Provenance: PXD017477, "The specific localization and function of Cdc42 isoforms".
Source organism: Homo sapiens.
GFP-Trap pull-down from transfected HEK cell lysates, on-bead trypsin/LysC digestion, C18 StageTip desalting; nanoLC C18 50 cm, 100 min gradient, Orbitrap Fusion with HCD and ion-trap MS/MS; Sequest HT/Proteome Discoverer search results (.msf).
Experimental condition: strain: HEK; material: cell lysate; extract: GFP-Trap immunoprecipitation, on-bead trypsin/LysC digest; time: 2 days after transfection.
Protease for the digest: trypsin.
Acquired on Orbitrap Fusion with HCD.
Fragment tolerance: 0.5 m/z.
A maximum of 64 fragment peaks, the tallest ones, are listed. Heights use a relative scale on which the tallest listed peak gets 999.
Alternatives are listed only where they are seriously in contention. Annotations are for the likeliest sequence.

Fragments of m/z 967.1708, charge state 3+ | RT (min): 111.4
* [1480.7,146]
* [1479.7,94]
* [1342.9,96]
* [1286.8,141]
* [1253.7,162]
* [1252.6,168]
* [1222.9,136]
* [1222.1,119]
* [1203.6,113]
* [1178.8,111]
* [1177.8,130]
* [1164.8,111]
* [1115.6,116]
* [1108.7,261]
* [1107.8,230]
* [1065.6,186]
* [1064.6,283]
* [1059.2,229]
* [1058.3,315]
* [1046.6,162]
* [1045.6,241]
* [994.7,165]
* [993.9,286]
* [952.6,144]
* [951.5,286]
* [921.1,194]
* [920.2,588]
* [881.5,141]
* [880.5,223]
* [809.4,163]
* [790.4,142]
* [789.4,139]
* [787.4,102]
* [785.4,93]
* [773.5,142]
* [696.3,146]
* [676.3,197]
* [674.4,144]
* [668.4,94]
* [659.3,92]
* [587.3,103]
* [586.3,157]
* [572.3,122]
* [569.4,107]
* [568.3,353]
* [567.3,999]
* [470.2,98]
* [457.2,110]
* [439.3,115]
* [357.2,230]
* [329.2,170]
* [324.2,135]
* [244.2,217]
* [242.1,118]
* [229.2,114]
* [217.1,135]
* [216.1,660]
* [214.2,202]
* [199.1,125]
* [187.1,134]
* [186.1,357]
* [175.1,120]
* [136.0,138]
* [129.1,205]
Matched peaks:
* 136.0 = immonium Y
* 175.1 = y1+
* 199.1 = b2-NH3+
* 216.1 = b2+
* 244.2 = y2-H2O+
* 329.2 = b3+
* 439.3 = b4-H2O+
* 457.2 = b4+
* 572.3 = b5+
* 668.4 = b6-NH3+
* 674.4 = y6+
* 773.5 = y7+
* 790.4 = y14++
* 920.2 = y16++
* 993.9 = y17++
* 1058.3 = y18++
* 1115.6 = y10+
* 1164.8 = y20++
* 1222.1 = y21++
* 1252.6 = y11+
* 1253.7 = y11+ iso1
* 1342.9 = y23++
* 1480.7 = y13+
Proposed peptides:
* SQLQDLVEFPYVN[Deamidated]LHNEVVGIIESR (0.65)
* SQLQDLVEFPYVNLHNEVVGIIESR at M+1 (0.15)
* SQLQDLVEFPYVNLHN[Deamidated]EVVGIIESR (0.05)
Species: Homo sapiens
Precursor neutral mass: 2898.491 Da